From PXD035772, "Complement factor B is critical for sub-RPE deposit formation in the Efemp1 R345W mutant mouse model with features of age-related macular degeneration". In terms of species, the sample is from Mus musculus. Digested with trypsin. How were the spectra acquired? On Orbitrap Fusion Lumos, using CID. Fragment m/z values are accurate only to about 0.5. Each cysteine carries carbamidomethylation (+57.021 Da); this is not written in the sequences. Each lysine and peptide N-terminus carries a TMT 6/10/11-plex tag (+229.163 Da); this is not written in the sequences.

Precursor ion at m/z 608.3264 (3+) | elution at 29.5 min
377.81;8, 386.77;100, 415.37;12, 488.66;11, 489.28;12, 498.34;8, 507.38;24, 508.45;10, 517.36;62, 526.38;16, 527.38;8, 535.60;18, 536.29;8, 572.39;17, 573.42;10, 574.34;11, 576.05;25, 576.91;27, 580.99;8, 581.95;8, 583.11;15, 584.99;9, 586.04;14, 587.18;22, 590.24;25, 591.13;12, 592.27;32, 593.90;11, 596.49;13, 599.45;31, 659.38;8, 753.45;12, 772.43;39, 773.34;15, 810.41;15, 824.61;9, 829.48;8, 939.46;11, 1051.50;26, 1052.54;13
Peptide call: GPSGPQGPSGP[Oxidation]P[Oxidation]GP[Oxidation]K
Probability: 0.75
Measured neutral mass: 1821.957 Da
Peak labels:
377.81;8 = unknown, 386.77;100 = y5++, 415.37;12 = y6++, 488.66;11 = unknown, 489.28;12 = y2, 498.34;8 = unknown, 507.38;24 = y8++, 508.45;10 = unknown, 517.36;62 = b10-H2O++, 526.38;16 = b10++, 527.38;8 = unknown, 535.60;18 = unknown, 536.29;8 = unknown, 572.39;17 = unknown, 573.42;10 = unknown, 574.34;11 = unknown, 576.05;25 = unknown, 576.91;27 = unknown, 580.99;8 = unknown, 581.95;8 = unknown, 583.11;15 = b11++, 584.99;9 = unknown, 586.04;14 = unknown, 587.18;22 = unknown, 590.24;25 = unknown, 591.13;12 = unknown, 592.27;32 = unknown, 593.90;11 = unknown, 596.49;13 = unknown, 599.45;31 = y10++, 659.38;8 = y4, 753.45;12 = b6, 772.43;39 = y5, 773.34;15 = y5 isotope, 810.41;15 = b7, 824.61;9 = unknown, 829.48;8 = y6, 939.46;11 = unknown, 1051.50;26 = b10, 1052.54;13 = b10 isotope